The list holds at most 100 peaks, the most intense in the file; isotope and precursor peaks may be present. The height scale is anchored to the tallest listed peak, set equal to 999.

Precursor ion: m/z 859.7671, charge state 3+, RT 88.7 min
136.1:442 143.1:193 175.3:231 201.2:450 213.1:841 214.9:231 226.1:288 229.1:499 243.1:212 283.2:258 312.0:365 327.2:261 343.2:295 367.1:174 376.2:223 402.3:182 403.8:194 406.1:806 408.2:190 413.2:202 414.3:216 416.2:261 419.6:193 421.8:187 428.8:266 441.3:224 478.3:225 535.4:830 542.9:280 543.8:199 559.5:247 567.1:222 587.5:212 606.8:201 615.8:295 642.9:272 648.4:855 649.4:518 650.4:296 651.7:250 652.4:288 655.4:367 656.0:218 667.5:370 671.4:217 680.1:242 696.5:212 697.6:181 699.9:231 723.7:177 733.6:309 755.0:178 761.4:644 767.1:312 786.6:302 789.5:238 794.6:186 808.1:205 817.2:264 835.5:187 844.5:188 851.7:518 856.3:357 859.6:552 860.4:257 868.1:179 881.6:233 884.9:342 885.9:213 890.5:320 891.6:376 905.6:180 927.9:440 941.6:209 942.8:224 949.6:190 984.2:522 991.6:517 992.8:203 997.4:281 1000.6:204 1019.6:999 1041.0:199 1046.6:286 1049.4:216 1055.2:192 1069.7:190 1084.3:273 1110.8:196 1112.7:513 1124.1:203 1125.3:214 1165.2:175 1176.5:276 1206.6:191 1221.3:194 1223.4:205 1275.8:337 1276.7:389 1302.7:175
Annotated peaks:
- y(1), 175.3
- y(3), 406.1
- y(4), 535.4
- y(5), 648.4
- y(6), 761.4
- y(7), 890.5
- y(8), 991.6
- y(11), 1302.7
- y(12)^2, 733.6
- y(16)^3, 656.0
- b(2), 229.1
- b(4), 441.3
- b(10), 1112.7
- b(11), 1275.8
- b(15)^2, 844.5
- a(2), 201.2
- imm Y, 136.1
- y(8) M+1, 992.8
Suggested sequence: VEVIGDRETLYPDVTELLEAC[Carbamidomethyl]R
Est. probability: 0.99
Mods: carbamidomethylation on C21
Matched intensity: 26%
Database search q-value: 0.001
From protein: Multifunctional fusion protein (thiG, A0A2N9AY95)
Protein positions: 115-136
Taxon: Methylorubrum extorquens
Precursor neutral mass: 2576.279 Da

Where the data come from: The sample is from Methylorubrum extorquens PA1. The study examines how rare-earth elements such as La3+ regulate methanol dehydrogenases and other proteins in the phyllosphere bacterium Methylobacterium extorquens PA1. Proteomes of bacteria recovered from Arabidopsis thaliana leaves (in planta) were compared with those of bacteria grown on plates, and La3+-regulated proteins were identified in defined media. Sample conditions: strain: PA1; material: bacterial cells. The proteins underwent trypsin digestion. Precursors were fragmented using HCD; instrument: Orbitrap Fusion. Fragment m/z values are accurate only to about 0.5.